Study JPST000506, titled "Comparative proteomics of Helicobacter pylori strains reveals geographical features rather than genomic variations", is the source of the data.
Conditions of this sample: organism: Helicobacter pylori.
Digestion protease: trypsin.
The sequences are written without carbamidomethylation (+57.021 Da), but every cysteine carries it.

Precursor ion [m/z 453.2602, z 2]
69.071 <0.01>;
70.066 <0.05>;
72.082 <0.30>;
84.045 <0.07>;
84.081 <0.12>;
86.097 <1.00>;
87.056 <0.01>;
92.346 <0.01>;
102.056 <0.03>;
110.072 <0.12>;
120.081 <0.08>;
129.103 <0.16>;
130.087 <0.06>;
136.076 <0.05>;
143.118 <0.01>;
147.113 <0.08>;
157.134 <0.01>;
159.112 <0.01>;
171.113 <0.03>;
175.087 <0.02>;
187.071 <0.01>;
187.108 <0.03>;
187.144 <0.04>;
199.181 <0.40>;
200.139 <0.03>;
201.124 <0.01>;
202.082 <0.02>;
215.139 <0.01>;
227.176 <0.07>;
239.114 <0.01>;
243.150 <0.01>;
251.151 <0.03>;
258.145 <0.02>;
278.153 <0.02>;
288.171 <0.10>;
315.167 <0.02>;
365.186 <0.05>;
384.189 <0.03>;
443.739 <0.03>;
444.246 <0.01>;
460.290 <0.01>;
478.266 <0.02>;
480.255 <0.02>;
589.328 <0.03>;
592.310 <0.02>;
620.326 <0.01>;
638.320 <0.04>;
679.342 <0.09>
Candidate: LLSNLSMK - 99%
Mods: none | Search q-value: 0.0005 | Measured neutral mass: 904.506 Da | Residues whose order the peaks leave open: none
Interpreted peaks:
  84.081 imm K-NH3
  86.097 imm L/I
  87.056 imm N
  129.103 y1-H2O
  130.087 y1-NH3
  147.113 y1
  199.181 a2
  201.124 int. LS
  202.082 int. SN
  227.176 b2
  278.153 y2
  315.167 int. LSN
  365.186 y3
  478.266 y4
  592.310 y5
  679.342 y6